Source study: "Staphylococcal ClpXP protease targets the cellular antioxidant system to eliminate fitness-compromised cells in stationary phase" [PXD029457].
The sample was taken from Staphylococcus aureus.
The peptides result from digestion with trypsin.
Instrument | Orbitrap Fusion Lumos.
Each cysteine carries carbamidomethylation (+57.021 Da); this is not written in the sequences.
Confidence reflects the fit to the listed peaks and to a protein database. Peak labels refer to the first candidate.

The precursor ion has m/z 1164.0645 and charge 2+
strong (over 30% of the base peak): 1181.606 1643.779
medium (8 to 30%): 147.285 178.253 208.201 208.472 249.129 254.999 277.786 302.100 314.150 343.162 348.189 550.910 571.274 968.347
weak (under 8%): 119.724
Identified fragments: 1643.779 (y14), 1181.606 (y10), 571.274 (b6), 302.100 (int GED), 348.189 (y3), 343.162 (int GVGE)
Best hit: LGVGEDIPSDYPFYNAQISNK (confidence 0.60)
Precursor neutral mass: 2326.114 Da